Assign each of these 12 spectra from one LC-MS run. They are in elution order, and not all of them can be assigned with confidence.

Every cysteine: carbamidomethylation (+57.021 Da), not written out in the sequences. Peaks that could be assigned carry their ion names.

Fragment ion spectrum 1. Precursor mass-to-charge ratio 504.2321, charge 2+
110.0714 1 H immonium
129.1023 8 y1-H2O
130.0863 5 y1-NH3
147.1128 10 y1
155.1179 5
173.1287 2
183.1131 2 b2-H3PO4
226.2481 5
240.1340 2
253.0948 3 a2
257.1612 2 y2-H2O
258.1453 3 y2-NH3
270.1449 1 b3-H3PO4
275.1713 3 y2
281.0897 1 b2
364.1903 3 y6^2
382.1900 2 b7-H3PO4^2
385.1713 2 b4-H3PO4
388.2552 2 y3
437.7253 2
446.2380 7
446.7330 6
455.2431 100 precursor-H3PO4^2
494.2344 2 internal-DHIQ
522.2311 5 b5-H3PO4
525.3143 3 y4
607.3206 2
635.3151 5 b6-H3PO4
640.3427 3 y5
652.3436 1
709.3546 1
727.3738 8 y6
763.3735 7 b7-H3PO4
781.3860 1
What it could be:
1. S[Phospho]LSDHIQK | 0.99
Calculated mass: 1006.4485 Da | Precursor error: +1.2 ppm | Explained intensity: 84% | Cleavages seen: 6 of 7 | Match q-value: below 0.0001 | Precursor neutral mass: 1006.450 Da

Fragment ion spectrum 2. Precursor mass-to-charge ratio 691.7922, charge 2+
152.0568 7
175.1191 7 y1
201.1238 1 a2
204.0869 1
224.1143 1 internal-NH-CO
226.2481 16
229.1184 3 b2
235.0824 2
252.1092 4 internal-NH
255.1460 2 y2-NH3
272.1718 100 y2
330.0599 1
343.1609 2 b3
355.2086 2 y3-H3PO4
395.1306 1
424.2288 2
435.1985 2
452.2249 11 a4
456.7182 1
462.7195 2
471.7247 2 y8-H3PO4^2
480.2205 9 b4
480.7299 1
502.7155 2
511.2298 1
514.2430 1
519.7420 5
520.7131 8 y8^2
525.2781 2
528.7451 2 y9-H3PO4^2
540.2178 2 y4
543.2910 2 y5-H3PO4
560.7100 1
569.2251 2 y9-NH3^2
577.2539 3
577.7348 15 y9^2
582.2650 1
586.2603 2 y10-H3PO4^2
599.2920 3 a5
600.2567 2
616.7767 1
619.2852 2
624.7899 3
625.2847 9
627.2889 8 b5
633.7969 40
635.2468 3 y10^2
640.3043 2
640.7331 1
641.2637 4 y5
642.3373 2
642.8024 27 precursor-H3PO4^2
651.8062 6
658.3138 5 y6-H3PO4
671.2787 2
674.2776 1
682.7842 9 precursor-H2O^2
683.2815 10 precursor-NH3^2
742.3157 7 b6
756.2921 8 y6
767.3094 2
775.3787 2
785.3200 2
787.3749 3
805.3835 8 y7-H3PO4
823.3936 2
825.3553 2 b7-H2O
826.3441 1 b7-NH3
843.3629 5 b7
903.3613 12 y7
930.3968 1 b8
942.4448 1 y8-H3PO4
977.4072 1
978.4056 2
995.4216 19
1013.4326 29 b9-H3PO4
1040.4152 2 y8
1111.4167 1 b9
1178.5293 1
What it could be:
1. LDNHFDTST[Phospho]PR | 0.98
Calculated mass: 1381.5664 Da | Precursor error: +2.5 ppm | Explained intensity: 68% | Cleavages seen: 10 of 10 | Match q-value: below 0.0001 | Precursor neutral mass: 1381.570 Da

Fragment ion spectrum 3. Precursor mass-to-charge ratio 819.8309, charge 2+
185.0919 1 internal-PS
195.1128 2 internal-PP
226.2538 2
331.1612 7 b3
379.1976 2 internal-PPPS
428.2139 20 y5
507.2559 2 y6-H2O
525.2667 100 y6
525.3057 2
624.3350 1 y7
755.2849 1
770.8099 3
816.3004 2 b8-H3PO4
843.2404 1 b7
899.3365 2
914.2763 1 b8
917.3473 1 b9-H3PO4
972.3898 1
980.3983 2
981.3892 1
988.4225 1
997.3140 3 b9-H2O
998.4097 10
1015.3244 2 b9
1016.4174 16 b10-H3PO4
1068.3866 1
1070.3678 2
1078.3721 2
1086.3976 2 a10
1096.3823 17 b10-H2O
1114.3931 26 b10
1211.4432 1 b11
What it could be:
1. DKSDS[Phospho]DDATVPPPSGA | 0.50
2. DKS[Phospho]DSDDATVPPPSGA | 0.40
Precursor neutral mass: 1637.647 Da

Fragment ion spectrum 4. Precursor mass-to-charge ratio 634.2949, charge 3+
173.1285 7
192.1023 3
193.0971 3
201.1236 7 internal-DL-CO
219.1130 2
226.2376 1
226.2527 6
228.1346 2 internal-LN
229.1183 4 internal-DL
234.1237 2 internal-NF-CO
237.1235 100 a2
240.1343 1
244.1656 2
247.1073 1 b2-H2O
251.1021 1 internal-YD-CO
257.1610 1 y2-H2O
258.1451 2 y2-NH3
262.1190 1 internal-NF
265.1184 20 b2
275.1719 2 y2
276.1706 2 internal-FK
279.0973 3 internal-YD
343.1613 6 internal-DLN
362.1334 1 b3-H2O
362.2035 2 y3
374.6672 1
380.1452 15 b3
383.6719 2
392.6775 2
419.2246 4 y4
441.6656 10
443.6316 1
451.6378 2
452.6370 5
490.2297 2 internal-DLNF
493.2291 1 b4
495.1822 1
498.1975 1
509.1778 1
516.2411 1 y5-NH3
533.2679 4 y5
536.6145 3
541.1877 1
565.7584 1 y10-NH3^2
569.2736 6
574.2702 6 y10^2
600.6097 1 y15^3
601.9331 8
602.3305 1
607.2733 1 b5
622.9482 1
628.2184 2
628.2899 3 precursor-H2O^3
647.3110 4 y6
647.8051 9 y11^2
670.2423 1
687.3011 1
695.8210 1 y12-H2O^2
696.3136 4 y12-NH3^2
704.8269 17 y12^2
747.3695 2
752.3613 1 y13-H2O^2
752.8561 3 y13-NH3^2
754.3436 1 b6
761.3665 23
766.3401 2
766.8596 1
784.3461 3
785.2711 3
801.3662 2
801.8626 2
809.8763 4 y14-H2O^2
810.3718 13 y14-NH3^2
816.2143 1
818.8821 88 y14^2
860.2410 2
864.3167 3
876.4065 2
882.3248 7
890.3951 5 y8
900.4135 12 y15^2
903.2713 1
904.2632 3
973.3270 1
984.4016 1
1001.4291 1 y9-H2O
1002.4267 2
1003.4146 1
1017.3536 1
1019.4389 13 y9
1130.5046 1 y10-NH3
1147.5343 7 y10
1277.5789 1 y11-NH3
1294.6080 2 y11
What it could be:
1. TYDLNFKEENNNGSQK | 0.99
Calculated mass: 1899.8599 Da | Precursor error: +1.6 ppm | Explained intensity: 73% | Cleavages seen: 13 of 15 | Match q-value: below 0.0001 | Precursor neutral mass: 1899.863 Da

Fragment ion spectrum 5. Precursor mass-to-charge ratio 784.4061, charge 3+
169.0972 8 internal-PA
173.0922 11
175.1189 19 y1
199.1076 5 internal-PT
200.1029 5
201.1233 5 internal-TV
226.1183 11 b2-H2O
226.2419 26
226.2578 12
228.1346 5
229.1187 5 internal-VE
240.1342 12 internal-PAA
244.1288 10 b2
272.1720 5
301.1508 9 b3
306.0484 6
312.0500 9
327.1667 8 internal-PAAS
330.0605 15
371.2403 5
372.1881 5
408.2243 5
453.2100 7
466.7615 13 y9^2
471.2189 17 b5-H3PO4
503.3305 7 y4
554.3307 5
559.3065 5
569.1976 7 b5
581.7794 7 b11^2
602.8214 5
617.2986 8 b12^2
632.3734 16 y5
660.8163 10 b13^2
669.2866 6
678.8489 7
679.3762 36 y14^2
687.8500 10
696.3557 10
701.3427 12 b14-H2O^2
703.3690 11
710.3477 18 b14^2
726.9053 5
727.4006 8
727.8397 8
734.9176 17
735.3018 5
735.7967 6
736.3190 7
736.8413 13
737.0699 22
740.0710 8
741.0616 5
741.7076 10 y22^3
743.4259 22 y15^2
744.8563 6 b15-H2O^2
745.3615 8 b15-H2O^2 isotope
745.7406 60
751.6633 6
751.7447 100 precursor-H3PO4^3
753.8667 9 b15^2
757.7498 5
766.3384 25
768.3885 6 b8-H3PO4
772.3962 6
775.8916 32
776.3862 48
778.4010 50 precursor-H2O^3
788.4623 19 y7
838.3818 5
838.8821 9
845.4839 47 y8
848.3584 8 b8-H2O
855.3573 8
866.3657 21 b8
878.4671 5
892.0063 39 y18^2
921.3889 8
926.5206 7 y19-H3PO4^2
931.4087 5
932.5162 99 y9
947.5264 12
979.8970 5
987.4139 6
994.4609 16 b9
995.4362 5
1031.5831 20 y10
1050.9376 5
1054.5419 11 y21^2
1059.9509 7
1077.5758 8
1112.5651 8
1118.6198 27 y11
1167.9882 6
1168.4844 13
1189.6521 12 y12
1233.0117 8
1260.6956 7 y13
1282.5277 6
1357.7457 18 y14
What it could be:
1. KDGTS[Phospho]PTVKPAASVSGGVETVKR | 0.95
Calculated mass: 2350.1894 Da | Precursor error: +3.0 ppm | Explained intensity: 58% | Cleavages seen: 16 of 22 | Precursor neutral mass: 2350.196 Da

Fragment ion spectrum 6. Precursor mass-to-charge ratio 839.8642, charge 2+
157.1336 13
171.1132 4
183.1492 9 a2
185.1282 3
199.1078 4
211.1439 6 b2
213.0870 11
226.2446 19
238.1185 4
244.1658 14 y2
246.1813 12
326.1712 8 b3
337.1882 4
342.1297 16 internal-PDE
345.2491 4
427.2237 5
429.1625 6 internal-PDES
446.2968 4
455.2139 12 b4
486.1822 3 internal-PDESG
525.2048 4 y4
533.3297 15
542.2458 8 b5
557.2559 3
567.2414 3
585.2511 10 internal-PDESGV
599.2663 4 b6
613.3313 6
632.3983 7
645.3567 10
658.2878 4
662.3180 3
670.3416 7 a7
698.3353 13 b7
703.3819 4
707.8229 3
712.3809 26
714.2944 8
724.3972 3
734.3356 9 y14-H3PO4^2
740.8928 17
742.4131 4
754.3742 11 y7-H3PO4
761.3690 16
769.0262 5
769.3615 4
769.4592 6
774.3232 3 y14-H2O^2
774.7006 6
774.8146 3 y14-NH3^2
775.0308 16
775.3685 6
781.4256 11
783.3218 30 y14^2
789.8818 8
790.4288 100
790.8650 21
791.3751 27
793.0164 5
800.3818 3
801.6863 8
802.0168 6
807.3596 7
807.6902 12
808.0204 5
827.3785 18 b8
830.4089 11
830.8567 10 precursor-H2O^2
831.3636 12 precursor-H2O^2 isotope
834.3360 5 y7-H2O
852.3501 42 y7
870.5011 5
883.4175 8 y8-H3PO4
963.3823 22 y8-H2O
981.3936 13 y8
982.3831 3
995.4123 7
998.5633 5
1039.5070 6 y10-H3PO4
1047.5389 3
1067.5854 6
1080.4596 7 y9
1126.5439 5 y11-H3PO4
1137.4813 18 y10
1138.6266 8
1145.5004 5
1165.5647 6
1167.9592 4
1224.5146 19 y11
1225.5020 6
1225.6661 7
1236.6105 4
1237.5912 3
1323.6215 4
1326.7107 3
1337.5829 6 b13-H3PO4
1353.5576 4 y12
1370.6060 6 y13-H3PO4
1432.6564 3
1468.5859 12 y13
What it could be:
1. LPDESGVEPTENS[Phospho]PK | 0.99
Calculated mass: 1677.7135 Da | Precursor error: +0.2 ppm | Explained intensity: 41% | Cleavages seen: 10 of 14 | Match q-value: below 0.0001 | Precursor neutral mass: 1677.714 Da

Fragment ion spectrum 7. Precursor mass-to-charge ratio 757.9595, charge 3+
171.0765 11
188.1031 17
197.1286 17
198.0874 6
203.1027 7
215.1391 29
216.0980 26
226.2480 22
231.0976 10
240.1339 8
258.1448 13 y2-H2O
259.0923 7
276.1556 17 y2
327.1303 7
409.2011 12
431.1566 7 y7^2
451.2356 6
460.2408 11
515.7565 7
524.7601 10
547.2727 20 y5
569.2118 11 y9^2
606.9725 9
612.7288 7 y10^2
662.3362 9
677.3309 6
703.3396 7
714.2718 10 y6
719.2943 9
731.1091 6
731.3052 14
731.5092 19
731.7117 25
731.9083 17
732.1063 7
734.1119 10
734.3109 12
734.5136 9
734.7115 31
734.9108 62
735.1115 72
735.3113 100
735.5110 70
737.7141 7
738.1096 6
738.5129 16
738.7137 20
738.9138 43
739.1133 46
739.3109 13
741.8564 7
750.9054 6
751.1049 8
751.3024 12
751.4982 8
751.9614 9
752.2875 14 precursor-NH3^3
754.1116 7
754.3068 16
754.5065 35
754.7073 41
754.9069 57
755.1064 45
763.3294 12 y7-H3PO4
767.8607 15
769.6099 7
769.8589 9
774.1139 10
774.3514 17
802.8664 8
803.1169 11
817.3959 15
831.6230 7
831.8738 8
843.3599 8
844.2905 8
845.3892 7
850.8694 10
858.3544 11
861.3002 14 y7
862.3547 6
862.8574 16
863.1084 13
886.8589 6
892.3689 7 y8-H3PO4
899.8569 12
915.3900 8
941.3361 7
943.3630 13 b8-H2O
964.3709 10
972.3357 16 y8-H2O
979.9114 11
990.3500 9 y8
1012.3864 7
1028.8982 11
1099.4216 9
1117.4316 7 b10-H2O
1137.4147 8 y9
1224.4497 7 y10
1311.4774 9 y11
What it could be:
1. ESNS[Phospho]VHQVSSFEM[Oxidation]S[Phospho]PSSEK | 0.50
2. ES[Phospho]NSVHQVSSFEM[Oxidation]S[Phospho]PSSEK | 0.40
Precursor neutral mass: 2270.857 Da

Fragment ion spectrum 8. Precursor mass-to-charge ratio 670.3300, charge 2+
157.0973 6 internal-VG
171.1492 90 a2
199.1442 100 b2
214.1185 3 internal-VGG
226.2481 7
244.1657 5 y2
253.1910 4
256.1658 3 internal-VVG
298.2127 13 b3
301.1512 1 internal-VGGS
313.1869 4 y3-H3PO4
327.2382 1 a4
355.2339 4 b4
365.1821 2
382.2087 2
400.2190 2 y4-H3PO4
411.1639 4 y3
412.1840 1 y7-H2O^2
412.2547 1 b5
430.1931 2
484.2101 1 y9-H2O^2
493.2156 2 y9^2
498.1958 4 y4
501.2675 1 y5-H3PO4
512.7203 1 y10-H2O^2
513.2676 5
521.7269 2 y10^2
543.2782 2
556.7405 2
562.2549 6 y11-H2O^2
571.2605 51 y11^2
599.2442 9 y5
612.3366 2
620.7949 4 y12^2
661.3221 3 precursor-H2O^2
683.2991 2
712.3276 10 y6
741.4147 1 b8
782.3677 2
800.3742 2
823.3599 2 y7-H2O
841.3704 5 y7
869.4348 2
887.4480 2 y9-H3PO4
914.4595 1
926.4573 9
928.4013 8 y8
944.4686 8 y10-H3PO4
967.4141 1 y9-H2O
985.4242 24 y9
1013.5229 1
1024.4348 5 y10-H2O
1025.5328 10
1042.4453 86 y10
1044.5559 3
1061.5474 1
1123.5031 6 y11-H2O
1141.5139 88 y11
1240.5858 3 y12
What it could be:
1. VVVGGSELTSS[Phospho]PK | 0.98
Calculated mass: 1338.6432 Da | Precursor error: +1.7 ppm | Explained intensity: 90% | Cleavages seen: 11 of 12 | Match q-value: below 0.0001 | Precursor neutral mass: 1338.645 Da

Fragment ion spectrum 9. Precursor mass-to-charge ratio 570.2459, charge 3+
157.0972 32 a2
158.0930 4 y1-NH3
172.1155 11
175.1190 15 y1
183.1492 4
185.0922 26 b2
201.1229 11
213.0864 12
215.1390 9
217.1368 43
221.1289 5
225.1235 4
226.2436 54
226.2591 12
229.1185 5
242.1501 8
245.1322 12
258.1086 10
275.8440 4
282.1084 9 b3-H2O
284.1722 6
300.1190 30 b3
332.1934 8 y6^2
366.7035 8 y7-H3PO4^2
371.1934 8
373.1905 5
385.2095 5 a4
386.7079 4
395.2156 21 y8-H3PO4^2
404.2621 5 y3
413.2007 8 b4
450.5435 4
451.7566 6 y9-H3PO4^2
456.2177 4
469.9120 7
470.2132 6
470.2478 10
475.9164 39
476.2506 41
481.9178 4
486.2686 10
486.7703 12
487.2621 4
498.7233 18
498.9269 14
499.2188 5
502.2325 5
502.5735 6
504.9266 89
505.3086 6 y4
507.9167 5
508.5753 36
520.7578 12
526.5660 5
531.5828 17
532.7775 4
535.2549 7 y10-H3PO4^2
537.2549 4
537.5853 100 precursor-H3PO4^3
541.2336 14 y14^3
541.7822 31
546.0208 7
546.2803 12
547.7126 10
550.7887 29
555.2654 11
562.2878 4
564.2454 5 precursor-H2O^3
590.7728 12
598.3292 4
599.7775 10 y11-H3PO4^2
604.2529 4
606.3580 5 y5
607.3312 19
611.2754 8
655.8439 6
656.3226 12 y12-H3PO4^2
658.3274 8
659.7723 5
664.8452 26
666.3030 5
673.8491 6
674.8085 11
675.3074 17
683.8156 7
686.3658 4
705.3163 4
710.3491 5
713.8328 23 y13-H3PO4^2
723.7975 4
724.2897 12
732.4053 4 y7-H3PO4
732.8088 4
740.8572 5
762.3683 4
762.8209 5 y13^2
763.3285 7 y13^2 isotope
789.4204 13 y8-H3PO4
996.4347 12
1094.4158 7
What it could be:
1. SPDLES[Phospho]IGS[Phospho]GTTTKR | 0.99
Calculated mass: 1707.7118 Da | Precursor error: +2.4 ppm | Explained intensity: 30% | Cleavages seen: 9 of 14 | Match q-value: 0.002 | Precursor neutral mass: 1707.716 Da

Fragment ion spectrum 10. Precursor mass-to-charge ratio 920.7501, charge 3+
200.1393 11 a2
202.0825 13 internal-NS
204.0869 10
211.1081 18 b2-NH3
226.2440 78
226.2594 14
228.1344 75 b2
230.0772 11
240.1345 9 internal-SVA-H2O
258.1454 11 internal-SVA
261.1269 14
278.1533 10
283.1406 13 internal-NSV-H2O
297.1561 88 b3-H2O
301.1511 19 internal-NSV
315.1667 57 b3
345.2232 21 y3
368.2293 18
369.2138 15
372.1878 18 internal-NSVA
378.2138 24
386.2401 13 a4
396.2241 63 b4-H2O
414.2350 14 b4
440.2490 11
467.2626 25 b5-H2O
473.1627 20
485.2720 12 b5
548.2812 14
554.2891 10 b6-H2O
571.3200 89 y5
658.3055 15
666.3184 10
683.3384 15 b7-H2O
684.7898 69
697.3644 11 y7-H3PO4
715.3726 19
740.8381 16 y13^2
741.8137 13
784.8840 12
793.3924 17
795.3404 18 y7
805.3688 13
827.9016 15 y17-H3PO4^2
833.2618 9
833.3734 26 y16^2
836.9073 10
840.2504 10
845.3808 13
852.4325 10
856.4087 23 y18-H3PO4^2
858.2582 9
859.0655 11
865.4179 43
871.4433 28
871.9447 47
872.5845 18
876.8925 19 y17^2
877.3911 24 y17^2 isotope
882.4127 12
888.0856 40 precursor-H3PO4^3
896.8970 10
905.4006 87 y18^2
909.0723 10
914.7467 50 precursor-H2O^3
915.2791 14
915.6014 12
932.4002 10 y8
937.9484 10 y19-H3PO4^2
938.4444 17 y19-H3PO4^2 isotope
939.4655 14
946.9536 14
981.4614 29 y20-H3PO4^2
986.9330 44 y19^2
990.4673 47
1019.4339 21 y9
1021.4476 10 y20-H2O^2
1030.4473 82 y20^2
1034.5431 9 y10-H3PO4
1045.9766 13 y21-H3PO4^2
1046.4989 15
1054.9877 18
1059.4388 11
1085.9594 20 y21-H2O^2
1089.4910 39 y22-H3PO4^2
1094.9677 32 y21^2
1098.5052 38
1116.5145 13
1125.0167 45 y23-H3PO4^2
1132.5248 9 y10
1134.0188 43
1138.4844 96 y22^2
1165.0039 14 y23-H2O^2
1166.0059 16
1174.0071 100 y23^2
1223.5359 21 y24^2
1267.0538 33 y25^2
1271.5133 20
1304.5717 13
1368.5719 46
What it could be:
1. LNSVASESYGSGGAGYQLSHGS[Phospho]PEAVR | 0.60
2. LNSVASESYGSGGAGYQLS[Phospho]HGSPEAVR | 0.40
Precursor neutral mass: 2759.228 Da

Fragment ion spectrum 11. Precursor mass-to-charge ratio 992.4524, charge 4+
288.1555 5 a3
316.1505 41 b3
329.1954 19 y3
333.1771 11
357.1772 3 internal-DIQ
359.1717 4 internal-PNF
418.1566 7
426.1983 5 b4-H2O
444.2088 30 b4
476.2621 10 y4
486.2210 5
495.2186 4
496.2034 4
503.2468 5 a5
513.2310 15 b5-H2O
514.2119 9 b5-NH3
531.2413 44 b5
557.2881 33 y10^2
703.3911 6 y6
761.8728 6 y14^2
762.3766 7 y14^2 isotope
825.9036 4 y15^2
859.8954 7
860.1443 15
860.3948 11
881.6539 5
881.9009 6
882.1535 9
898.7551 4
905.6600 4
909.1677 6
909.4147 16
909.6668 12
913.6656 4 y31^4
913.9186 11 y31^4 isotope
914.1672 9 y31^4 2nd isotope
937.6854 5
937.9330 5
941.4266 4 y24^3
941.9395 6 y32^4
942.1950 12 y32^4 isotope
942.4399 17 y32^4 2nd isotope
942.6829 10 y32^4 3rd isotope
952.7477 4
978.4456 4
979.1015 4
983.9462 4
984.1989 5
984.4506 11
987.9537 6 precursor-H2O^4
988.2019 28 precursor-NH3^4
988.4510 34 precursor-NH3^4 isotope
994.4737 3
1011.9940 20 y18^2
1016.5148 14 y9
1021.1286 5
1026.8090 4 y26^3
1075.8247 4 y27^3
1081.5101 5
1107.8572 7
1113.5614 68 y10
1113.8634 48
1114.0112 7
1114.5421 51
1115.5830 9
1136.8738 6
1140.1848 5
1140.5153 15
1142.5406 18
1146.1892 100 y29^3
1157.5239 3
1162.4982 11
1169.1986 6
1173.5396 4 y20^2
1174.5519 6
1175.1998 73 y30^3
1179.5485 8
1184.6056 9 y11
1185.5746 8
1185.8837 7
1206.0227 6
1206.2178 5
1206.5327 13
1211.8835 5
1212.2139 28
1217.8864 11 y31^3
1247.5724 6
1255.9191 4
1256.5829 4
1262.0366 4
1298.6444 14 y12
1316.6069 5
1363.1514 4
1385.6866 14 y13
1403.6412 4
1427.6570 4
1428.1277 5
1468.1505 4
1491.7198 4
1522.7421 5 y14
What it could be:
1. SDIQSPNFQQEAEFRS[Phospho]PQFQHSNAPPSENLFPGR | 0.95
Calculated mass: 3965.7759 Da | Precursor error: +1.2 ppm | Explained intensity: 59% | Cleavages seen: 19 of 33 | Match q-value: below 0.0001 | Precursor neutral mass: 3965.780 Da

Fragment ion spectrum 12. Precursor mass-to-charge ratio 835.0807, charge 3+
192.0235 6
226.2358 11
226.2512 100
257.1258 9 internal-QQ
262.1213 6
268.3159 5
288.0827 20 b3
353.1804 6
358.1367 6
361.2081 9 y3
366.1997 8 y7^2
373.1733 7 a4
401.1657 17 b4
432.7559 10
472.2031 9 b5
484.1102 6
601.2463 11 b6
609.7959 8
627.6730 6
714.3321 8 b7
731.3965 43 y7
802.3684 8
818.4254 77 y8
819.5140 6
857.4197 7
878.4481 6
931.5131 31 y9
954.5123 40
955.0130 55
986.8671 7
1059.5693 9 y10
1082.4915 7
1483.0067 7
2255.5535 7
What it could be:
1. DDGLAEICSLLEQQISPSSVVDK | 0.90
Calculated mass: 2502.2159 Da | Precursor error: +1.7 ppm | Explained intensity: 45% | Cleavages seen: 10 of 22 | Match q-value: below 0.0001 | Precursor neutral mass: 2502.220 Da

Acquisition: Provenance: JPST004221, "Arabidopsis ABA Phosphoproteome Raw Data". Species: Arabidopsis thaliana. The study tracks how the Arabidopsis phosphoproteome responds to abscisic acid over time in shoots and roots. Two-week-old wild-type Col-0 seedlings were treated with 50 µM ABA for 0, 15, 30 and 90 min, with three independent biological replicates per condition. Recorded for this sample: strain: Col-0; genotype: wild type; material: shoot; treatment: abscisic acid (ABA); dose: 50 µM; time: 90 min; extract: phosphopeptide enrichment (HAMMOC). The proteins underwent trypsin digestion. Acquired on Q Exactive with HCD.